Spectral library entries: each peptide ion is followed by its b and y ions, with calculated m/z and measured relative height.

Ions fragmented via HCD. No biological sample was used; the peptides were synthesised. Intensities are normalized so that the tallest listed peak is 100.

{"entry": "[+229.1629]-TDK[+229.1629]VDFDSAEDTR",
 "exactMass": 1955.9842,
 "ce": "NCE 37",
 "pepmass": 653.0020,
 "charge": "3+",
 "peakList": {"175.119": [11, "y1"], "276.167": [100, "y2"], "331.218": [3, "b1"], "391.194": [3, "y3"], "402.255": [4, "b3++"], "446.245": [12, "b2"], "451.789": [4, "b4++"], "509.303": [37, "b5++"], "582.837": [3, "b6++"], "640.350": [24, "b7++"], "678.305": [12, "y6"], "683.866": [7, "b8++"], "719.385": [5, "b9++"], "756.381": [5, "y11++"], "783.906": [5, "b10++"], "793.332": [1, "y7"], "841.420": [25, "b11++"], "891.944": [2, "b12++"], "940.401": [7, "y8"], "1055.428": [2, "y9"]}}

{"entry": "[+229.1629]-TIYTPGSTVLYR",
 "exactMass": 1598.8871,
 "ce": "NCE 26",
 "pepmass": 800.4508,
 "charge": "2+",
 "peakList": {"175.119": [48, "y1"], "331.218": [72, "b1"], "338.182": [8, "y2"], "444.302": [67, "b2"], "451.266": [4, "y3"], "607.365": [50, "b3"], "708.413": [84, "b4"], "738.414": [4, "y6"], "795.436": [6, "y7"], "862.487": [5, "b6"], "892.489": [100, "y8"], "949.519": [8, "b7"], "993.536": [45, "y9"], "1050.567": [15, "b8"], "1149.635": [21, "b9"], "1156.600": [85, "y10"], "1262.719": [23, "b10"], "1269.684": [51, "y11"], "1425.783": [18, "b11"]}}

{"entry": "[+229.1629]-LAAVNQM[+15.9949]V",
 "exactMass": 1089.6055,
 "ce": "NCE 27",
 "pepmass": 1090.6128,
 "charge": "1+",
 "peakList": {"265.122": [5, "y2"], "343.254": [28, "b1"], "393.180": [4, "y3"], "414.291": [44, "b2"], "485.328": [70, "b3"], "507.223": [6, "y4"], "584.397": [100, "b4"], "698.440": [38, "b5"], "748.366": [6, "y7"], "826.498": [26, "b6"], "973.534": [8, "b7"]}}

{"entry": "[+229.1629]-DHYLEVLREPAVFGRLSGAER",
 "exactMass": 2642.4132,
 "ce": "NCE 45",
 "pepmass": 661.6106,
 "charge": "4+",
 "peakList": {"175.119": [100, "y1"], "241.632": [9, "b2++"], "304.162": [4, "y2"], "323.163": [21, "b3++"], "345.197": [72, "b1"], "375.199": [4, "y3"], "379.705": [13, "b4++"], "432.220": [13, "y4"], "444.227": [27, "b5++"], "462.252": [3, "b9+++"], "482.256": [89, "b2"], "493.761": [4, "b6++"], "519.252": [25, "y5"], "581.820": [6, "y11++"], "586.332": [6, "y16+++"], "628.353": [14, "b8++"], "630.346": [31, "y12++"], "632.336": [19, "y6"], "645.319": [32, "b3"], "694.868": [6, "y13++"], "721.395": [4, "y19+++"], "741.401": [8, "b10++"], "758.403": [16, "b4"], "767.082": [5, "y20+++"], "776.920": [12, "b11++"], "826.454": [5, "b12++"], "887.446": [17, "b5"], "986.514": [7, "b6"]}}

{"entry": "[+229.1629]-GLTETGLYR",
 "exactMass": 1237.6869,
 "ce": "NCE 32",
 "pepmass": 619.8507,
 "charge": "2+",
 "peakList": {"175.119": [88, "y1"], "287.192": [15, "b1"], "400.276": [20, "b2"], "451.266": [5, "y3"], "501.323": [12, "b3"], "508.288": [10, "y4"], "609.336": [67, "y5"], "630.366": [62, "b4"], "731.414": [22, "b5"], "738.378": [12, "y6"], "788.435": [80, "b6"], "839.426": [25, "y7"], "901.519": [100, "b7"], "952.510": [12, "y8"], "1064.583": [58, "b8"]}}

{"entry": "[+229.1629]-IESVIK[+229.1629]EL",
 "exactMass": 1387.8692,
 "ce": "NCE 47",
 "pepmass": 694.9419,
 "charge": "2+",
 "peakList": {"343.254": [59, "b1"], "472.297": [67, "b2"], "559.329": [100, "b3"], "564.873": [3, "b6++"], "618.402": [33, "y3"], "629.395": [3, "b7++"], "658.397": [54, "b4"], "731.486": [13, "y4"], "771.481": [20, "b5"], "830.555": [4, "y5"], "917.587": [5, "y6"], "1046.630": [6, "y7"]}}

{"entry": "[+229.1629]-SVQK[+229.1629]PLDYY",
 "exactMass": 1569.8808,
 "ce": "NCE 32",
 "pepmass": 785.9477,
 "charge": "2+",
 "peakList": {"317.202": [8, "b1"], "345.145": [1, "y2"], "416.271": [6, "b2"], "451.297": [18, "b4++"], "499.824": [2, "b5++"], "544.329": [9, "b3"], "556.366": [9, "b6++"], "613.879": [100, "b7++"], "670.308": [5, "y5"], "695.411": [12, "b8++"], "901.587": [5, "b4"], "1027.566": [6, "y6"], "1155.625": [3, "y7"], "1226.751": [1, "b7"], "1254.693": [3, "y8"]}}

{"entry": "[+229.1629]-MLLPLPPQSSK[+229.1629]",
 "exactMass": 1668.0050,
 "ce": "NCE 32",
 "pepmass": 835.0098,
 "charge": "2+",
 "peakList": {"361.211": [35, "b1"], "376.276": [7, "y1"], "388.229": [2, "y5++"], "436.756": [24, "y6++"], "463.308": [6, "y2"], "474.295": [73, "b2"], "541.824": [2, "y8++"], "550.340": [8, "y3"], "587.379": [100, "b3"], "598.366": [2, "y9++"], "678.398": [3, "y4"], "684.432": [7, "b4"], "775.451": [12, "y5"], "797.516": [29, "b5"], "872.504": [81, "y6"], "985.588": [3, "y7"], "1082.641": [36, "y8"], "1195.725": [5, "y9"], "1308.809": [2, "y10"]}}

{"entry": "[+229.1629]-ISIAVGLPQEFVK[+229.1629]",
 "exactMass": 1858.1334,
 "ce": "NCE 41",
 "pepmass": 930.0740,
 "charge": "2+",
 "peakList": {"343.254": [67, "b1"], "376.276": [73, "y1"], "430.286": [100, "b2"], "475.344": [28, "y2"], "543.370": [59, "b3"], "614.407": [81, "b4"], "622.413": [24, "y3"], "713.476": [28, "b5"], "751.455": [12, "y4"], "770.497": [56, "b6"], "879.514": [3, "y5"], "883.581": [16, "b7"], "976.567": [35, "y6"], "1089.651": [3, "y7"], "1146.672": [6, "y8"], "1237.735": [1, "b10"], "1245.740": [2, "y9"], "1316.778": [2, "y10"]}}